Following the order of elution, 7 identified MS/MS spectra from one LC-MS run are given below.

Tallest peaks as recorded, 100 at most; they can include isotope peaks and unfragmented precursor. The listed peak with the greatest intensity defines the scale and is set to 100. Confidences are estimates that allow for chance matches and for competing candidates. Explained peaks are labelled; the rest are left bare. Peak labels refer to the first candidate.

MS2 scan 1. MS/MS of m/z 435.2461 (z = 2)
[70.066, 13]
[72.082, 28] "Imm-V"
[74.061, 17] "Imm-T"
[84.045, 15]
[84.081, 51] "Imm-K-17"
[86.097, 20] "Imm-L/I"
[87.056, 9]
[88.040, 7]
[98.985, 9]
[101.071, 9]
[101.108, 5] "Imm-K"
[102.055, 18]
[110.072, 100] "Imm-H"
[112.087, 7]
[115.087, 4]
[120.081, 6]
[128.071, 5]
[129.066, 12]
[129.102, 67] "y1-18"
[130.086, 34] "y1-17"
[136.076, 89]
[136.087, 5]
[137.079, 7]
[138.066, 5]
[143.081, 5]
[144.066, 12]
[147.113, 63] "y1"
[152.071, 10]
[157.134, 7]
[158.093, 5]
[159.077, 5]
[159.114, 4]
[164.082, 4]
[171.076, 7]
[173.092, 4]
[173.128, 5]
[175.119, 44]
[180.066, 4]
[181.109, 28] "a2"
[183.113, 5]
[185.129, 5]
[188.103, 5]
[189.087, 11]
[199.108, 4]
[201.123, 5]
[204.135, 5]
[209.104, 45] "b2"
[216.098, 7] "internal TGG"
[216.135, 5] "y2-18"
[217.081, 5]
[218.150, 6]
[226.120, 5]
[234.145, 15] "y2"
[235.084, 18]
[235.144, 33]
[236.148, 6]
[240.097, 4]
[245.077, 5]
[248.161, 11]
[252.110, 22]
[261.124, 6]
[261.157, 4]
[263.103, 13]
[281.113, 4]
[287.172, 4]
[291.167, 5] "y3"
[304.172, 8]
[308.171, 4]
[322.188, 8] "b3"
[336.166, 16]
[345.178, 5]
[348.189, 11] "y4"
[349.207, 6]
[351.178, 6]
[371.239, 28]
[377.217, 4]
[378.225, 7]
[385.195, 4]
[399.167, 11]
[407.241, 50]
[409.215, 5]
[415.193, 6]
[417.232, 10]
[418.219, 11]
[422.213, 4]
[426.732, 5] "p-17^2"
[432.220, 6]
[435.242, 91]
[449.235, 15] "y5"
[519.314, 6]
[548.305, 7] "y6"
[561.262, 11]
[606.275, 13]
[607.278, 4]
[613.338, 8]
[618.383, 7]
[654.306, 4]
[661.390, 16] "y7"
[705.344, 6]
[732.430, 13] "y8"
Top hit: HAIVTGGSK [firm, 99%]
Modified residues: none; Molecular formula: C37H64N12O12; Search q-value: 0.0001; Order not shown by the fragments: none

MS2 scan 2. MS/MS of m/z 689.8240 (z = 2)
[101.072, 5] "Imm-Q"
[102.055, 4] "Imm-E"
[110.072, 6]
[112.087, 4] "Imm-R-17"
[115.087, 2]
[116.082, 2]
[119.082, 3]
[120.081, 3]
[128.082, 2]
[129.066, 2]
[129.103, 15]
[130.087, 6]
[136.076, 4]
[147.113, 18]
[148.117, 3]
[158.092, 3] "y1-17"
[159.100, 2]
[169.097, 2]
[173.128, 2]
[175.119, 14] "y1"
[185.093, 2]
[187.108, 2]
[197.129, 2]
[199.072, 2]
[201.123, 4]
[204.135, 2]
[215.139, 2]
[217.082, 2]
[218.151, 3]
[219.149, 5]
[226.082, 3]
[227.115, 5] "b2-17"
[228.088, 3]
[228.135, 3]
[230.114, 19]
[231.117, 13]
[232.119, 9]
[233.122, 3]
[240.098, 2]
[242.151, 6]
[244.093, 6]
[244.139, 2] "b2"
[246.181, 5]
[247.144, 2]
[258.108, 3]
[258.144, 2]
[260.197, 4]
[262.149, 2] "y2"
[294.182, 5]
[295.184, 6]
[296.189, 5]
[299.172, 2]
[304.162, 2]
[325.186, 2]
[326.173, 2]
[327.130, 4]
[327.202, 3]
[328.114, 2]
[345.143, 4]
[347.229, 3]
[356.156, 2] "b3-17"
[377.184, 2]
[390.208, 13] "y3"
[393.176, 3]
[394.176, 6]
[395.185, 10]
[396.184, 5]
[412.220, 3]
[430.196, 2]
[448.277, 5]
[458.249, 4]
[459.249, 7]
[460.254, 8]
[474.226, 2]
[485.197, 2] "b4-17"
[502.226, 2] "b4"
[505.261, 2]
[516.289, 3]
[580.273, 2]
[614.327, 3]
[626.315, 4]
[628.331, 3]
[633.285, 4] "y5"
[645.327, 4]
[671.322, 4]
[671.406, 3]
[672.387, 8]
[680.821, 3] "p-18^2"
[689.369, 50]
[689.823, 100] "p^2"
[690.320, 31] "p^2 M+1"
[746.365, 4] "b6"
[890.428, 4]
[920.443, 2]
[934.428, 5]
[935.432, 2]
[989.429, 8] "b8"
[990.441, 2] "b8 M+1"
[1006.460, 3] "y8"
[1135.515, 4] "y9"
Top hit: SREEMLQDQSR [firm, 99%]
Modified residues: none; Molecular formula: C53H91N19O22S; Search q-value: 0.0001; Order not shown by the fragments: S1-R2, M5-L6, Q7-D8

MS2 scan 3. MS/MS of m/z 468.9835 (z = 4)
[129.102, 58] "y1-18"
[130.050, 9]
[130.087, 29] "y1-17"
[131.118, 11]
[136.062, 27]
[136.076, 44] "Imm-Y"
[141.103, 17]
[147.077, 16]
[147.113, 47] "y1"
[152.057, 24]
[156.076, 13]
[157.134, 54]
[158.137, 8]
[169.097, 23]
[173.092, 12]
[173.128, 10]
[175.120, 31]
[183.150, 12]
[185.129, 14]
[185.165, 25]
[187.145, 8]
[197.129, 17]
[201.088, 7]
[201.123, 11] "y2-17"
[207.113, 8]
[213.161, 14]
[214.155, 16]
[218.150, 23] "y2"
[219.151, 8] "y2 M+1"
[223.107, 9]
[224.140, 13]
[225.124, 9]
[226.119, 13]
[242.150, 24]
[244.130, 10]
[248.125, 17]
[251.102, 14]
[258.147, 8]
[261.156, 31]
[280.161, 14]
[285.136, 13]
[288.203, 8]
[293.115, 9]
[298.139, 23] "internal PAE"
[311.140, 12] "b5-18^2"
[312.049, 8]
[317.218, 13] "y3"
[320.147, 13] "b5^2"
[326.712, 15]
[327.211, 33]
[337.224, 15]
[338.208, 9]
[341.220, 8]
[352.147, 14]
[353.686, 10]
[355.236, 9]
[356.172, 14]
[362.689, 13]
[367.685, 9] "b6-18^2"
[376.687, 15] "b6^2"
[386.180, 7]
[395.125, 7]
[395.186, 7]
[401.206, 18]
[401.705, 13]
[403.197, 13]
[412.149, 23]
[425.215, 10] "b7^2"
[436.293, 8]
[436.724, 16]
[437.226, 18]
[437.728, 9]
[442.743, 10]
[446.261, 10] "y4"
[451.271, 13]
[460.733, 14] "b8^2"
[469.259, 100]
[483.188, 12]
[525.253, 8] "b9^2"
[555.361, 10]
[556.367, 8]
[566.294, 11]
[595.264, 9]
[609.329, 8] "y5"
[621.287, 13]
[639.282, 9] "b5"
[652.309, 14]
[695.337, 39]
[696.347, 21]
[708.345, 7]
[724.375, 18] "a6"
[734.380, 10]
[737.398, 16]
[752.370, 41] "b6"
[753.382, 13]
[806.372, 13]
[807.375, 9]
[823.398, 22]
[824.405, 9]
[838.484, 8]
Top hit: DREHTIPAEQSYEVAK [firm, 99%]
Modified residues: none; Molecular formula: C80H125N23O29; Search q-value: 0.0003; Order not shown by the fragments: D1-T5, Q10-S11

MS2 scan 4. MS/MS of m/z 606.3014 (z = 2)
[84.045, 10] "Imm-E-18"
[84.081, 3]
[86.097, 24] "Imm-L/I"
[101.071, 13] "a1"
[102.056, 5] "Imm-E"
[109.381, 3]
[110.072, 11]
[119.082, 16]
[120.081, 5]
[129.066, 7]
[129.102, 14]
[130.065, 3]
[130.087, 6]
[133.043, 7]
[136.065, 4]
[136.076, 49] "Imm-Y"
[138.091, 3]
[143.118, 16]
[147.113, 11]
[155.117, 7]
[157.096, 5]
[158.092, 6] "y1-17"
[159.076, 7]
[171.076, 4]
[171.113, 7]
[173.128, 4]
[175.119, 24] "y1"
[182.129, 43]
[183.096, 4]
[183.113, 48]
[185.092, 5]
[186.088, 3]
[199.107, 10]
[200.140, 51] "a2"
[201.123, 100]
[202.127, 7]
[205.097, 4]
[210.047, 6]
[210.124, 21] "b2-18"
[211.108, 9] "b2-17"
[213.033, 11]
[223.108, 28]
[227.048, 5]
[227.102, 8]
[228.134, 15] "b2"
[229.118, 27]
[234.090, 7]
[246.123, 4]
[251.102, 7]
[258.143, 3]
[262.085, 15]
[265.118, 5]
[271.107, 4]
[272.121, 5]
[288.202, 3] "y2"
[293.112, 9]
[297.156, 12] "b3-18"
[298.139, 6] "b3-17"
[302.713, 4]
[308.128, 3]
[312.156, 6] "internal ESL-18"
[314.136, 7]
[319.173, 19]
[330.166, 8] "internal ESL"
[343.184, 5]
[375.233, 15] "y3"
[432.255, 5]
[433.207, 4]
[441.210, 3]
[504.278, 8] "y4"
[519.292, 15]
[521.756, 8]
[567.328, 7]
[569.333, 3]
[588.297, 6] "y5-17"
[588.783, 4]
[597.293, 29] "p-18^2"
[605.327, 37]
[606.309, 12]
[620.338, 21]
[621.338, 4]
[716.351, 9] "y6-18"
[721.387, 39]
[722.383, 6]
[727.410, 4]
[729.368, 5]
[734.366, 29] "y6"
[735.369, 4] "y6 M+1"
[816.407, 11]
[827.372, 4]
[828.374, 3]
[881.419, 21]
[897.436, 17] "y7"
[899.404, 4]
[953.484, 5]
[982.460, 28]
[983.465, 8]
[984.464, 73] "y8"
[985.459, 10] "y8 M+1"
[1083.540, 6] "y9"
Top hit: QVSYETESLR [firm, 99%]
Modified residues: none; Molecular formula: C51H82N14O20; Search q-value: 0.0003; Order not shown by the fragments: E5-T6

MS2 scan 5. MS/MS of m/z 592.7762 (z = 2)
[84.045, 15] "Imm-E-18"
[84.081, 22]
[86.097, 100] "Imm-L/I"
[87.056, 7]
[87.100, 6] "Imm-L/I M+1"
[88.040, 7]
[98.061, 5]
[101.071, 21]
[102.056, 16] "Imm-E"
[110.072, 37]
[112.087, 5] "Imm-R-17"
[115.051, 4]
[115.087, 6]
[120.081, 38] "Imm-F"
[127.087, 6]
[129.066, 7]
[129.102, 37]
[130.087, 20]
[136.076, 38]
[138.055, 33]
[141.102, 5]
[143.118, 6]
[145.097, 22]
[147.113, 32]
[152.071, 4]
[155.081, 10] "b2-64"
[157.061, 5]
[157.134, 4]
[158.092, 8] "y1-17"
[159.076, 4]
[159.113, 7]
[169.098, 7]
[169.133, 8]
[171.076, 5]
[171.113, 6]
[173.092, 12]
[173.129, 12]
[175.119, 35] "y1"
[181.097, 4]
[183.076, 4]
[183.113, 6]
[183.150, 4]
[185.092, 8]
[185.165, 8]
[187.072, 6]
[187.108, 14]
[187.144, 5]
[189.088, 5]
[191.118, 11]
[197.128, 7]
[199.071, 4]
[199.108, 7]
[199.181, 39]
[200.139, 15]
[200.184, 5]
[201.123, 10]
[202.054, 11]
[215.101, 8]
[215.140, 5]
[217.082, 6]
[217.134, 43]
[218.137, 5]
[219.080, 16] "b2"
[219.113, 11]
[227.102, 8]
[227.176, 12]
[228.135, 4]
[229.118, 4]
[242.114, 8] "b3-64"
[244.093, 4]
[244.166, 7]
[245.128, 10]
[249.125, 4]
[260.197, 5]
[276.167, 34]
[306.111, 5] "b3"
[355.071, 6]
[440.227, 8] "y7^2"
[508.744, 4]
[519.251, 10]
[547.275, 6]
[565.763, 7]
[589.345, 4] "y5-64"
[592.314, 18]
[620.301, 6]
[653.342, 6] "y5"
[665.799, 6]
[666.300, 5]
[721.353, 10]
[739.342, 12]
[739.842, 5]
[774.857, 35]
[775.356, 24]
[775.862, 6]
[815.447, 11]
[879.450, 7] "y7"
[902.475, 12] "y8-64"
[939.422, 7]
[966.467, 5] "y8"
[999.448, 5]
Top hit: AM(ox)SPEFAM(ox)LR [firm, 99%]
Modified residues: oxidation on M2 and oxidation on M8; Molecular formula: C50H81N13O16S2; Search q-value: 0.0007; Order not shown by the fragments: A1-M2, P4-E5, F6-L9

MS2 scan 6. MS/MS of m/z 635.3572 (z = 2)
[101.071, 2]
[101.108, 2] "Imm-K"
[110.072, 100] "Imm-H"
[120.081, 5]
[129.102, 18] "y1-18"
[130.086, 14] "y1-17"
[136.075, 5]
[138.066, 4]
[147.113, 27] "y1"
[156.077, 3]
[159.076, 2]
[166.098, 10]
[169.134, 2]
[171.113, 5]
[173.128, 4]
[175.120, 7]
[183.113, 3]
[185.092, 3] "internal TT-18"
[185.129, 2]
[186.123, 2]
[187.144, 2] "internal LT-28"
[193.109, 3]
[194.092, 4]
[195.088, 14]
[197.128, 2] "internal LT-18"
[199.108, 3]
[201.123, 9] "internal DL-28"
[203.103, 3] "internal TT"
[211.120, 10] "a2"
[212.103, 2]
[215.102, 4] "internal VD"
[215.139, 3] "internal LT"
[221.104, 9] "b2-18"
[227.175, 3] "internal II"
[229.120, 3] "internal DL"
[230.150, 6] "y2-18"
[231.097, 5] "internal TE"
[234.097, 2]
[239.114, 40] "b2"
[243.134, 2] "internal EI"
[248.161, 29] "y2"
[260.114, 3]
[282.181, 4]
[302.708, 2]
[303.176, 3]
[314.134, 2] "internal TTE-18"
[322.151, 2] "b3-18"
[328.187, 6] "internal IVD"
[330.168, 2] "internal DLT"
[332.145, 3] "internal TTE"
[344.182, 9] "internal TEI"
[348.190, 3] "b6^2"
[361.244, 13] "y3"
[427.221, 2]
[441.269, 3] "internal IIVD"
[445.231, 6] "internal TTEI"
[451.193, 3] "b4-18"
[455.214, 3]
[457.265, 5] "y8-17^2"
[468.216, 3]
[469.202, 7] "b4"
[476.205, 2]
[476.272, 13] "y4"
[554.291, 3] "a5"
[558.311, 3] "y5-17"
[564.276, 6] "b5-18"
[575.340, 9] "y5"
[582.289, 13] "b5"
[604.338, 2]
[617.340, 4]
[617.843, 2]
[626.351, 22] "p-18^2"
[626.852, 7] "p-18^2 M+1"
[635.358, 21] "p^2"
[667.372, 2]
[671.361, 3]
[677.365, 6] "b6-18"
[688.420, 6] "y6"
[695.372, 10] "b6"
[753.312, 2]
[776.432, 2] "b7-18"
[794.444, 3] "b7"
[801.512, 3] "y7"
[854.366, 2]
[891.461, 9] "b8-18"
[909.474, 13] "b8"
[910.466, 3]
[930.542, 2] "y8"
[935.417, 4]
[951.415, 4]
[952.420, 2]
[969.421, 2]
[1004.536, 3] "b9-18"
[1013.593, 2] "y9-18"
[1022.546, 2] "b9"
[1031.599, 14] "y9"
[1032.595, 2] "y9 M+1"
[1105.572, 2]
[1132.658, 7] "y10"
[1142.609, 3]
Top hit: HTTEIIVDLTK [firm, 99%]
Modified residues: none; Molecular formula: C56H96N14O19; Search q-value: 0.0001; Order not shown by the fragments: none

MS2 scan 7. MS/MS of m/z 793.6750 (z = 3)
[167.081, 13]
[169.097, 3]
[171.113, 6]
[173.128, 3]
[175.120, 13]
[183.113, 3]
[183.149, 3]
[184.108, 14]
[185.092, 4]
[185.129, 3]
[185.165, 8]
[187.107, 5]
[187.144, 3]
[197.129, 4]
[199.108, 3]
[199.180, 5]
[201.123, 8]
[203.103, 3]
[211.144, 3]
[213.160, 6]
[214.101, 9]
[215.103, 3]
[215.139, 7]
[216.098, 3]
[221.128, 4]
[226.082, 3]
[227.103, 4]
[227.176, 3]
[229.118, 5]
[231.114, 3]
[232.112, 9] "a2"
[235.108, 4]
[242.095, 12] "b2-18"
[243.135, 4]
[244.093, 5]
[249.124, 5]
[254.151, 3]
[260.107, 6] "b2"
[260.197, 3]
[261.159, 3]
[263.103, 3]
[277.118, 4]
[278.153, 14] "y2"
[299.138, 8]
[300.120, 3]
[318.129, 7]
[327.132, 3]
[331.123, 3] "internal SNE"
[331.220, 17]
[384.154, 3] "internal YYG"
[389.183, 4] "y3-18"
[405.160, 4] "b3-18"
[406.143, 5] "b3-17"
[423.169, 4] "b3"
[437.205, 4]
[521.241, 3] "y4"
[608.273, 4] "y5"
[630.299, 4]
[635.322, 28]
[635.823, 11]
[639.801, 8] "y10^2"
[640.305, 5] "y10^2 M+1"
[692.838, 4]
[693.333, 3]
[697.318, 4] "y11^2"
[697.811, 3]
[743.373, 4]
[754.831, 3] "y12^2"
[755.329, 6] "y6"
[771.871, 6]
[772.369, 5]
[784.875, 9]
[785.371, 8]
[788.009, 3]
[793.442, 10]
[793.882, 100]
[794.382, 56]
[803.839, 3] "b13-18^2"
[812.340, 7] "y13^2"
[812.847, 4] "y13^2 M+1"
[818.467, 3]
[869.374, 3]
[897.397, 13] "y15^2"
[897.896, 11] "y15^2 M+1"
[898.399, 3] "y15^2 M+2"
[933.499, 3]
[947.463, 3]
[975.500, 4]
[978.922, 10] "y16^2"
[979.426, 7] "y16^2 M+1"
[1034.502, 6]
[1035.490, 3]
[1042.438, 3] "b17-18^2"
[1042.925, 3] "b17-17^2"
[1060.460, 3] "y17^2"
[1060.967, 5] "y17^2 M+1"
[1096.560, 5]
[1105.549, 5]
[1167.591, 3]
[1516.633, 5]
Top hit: QMYYGIDDDGRYFFSNEMK [firm, 99%]
Modified residues: none; Molecular formula: C106H147N25O34S2; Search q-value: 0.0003; Order not shown by the fragments: Q1-M2, G5-I6, G10-F13, N16-E17, M18-K19

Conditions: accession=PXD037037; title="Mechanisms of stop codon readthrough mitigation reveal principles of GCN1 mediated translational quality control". Organisms in this study: Caenorhabditis elegans and Homo sapiens. Enzymatic digestion was performed using trypsin. Mass spectrometer: Q Exactive HF. Fragmentation method: HCD.